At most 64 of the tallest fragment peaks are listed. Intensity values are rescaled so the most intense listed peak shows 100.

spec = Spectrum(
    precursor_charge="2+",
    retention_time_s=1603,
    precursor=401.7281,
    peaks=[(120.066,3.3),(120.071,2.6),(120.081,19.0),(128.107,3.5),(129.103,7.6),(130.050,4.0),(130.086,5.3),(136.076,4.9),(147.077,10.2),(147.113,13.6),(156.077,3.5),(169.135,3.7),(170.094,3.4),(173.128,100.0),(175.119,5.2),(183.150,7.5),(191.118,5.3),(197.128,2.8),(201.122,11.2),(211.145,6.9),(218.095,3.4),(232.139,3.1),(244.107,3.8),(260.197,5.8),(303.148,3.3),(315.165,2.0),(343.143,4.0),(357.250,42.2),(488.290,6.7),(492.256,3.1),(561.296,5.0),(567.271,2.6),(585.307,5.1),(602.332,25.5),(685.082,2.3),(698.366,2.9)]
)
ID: LSNMLPK
Confidence: 0.65
Lower-ranked matches: LSNMPLK, 0.15; something unlisted, 0.20
These differ by one swap of neighbours.
Measured neutral mass: 801.442 Da
Fragment ions, taking the likeliest candidate: y1 (147.113), y3 (357.250), y4 (488.290), y5 (602.332), b2 (201.122), b3 (315.165), y1-H2O (129.103), y1-NH3 (130.086), y5-NH3 (585.307), a2 (173.128), internal LP-CO (183.150), internal LP (211.145)

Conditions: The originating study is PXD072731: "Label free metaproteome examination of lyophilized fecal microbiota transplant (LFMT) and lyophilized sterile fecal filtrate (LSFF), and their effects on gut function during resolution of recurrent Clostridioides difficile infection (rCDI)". Organism of origin: Homo sapiens. Proteins were proteolysed with trypsin. Fragment spectra were generated by HCD and measured on Orbitrap Exploris 480.